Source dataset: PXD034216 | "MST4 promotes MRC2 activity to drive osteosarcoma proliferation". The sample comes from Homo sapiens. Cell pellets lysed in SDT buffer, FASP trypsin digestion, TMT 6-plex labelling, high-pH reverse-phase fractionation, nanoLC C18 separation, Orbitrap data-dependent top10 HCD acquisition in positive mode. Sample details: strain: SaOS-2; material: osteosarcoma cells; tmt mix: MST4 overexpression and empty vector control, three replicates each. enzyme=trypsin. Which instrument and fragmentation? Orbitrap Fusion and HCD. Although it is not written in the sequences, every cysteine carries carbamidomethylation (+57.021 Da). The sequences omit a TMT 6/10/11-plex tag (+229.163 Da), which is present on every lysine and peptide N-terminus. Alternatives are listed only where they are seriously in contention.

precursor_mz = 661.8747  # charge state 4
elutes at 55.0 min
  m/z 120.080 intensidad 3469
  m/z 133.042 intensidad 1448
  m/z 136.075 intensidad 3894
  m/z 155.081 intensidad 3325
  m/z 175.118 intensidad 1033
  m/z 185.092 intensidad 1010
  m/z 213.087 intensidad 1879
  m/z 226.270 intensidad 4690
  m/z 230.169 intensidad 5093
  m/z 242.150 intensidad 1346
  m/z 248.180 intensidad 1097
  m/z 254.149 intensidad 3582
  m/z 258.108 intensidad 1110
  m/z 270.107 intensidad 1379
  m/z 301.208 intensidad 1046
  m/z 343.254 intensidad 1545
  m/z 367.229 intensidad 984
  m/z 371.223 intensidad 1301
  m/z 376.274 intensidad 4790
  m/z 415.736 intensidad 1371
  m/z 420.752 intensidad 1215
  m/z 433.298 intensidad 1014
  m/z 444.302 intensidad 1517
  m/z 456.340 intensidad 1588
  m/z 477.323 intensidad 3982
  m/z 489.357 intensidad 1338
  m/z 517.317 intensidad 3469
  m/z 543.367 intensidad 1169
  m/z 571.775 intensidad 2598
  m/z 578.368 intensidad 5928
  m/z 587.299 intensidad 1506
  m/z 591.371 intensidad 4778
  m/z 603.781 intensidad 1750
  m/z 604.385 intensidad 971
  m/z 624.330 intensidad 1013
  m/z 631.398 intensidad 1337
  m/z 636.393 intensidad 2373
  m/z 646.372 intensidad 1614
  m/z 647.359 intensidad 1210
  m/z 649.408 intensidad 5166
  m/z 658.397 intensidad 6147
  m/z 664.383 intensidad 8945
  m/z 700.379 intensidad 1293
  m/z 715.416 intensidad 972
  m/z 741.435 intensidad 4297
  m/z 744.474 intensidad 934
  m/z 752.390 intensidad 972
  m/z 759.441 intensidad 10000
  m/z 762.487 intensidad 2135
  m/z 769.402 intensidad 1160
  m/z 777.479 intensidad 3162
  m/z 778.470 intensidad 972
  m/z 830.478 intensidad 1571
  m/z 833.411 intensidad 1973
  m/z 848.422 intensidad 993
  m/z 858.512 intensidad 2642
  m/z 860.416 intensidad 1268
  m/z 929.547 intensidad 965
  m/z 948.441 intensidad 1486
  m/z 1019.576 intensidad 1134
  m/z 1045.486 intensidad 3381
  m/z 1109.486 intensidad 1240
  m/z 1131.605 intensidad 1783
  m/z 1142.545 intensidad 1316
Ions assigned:
* 376.27 = y1
* 477.32 = y2
* 578.37 = y3
* 649.41 = y4
* 762.49 = y5
* 1019.58 = y7
* 343.25 = b1
* 456.34 = b2
* 543.37 = b3
* 658.40 = b4
* 759.44 = b5
* 858.51 = b6
* 929.55 = b7
* 1131.61 = b9
* 631.40 = y4-H2O
* 744.47 = y5-H2O
* 741.44 = b5-H2O
* 254.15 = int. PGV
* 270.11 = int. DPG
* 624.33 = int. PGVLQE
* 230.17 = tag ion
Candidate sequences:
1. LLSDTVASDPGVLQEQLATTK (confidence 99%)
PTMs: only the fixed ones
Chemical formula: C110[13C]8H200N26[15N]2O39
Theoretical neutral mass: 2643.4737 Da
Mass error: -1.5 ppm
Intensity explained: 44%
Bond coverage: 14 of 20
Neutral mass: 2643.470 Da
Residues whose order the peaks leave open: S8-D9, P10-Q14, E15-Q16